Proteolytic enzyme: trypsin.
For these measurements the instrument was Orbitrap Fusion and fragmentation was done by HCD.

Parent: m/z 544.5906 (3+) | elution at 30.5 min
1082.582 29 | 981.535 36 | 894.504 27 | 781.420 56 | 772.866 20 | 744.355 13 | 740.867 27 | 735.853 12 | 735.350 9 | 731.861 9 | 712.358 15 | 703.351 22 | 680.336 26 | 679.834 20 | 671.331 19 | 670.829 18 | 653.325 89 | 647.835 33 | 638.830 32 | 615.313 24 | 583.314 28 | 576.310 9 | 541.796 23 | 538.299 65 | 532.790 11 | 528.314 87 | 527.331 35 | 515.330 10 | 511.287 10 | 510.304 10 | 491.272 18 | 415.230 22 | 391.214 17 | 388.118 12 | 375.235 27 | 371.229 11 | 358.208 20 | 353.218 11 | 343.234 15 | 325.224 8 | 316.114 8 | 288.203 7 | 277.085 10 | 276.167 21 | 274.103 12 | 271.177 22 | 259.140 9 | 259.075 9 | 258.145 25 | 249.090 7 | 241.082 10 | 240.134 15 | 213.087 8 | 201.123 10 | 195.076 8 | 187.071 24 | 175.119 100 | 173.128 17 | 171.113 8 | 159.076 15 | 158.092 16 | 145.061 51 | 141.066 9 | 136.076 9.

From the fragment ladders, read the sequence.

Neutral mass 1630.750 Da (precursor m/z 544.5906, 3+).

Beginning at water plus a proton (19.018), read the y ions from the C-terminus:
y1 175.119: +156.101 = R
y2 276.167: +101.048 = T
y3 375.235: +99.068 = V
y4 538.299: +163.064 = Y
y5 653.325: +115.026 = D
y6 781.420: +128.095 = K
y7 894.504: +113.084 = L/I
y8 981.535: +87.031 = S
y9 1082.582: +101.047 = T
Gap from the last y ion to MH+: 549.18 = an unread stretch

b ions in order from the N-terminus, measured from a proton (1.007):
b2 145.061: +144.054 = a gap (could be G + S, in either order)
b3 274.103: +129.042 = E

Between the cleavages of b 274.103 and y 1082.582, by the precursor mass: 276.08 = a gap (could be E + M(+15.99), in either order)

So far the sequence reads [gap 144.054]E[gap 276.08]TSLKDYVTR, with masses in place of the unread parts. L = Leu or Ile.

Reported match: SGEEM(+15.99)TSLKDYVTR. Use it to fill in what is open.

SG weighs 144.053, for the gap of 144.054.
EM(+15.99) weighs 276.078, for the gap of 276.08.
The peptide's calculated mass is 1630.751 Da.

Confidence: 0.99
Peak identities:
Y immonium: 136.076
b2: 145.061
y1-NH3: 158.092
internal GE-CO: 159.076
internal SL-CO: 173.128
y1: 175.119
internal GE: 187.071
internal SL: 201.123
internal M(+15.99)T: 249.090
internal EM(+15.99)-H2O: 259.075
y2-NH3: 259.140
b3: 274.103
y2: 276.167
internal EM(+15.99): 277.085
internal GEE: 316.114
y3-NH3: 358.208
y3: 375.235
y6^2: 391.214
y8^2: 491.272
y9-H2O^2: 532.790
y4: 538.299
y9^2: 541.796
y10-CH4SO^2: 583.314
y10^2: 615.313
y11-CH4SO^2: 647.835
y5: 653.325
y11-H2O^2: 670.829
y11-H2O^2 isotope: 671.331
y11^2: 679.834
y11^2 isotope: 680.336
y12-CH4SO^2: 712.358
y12-H2O^2: 735.350
y12-H2O^2 isotope: 735.853
y13-CH4SO^2: 740.867
y12^2: 744.355
y13^2: 772.866
y6: 781.420
y7: 894.504
y8: 981.535
y9: 1082.582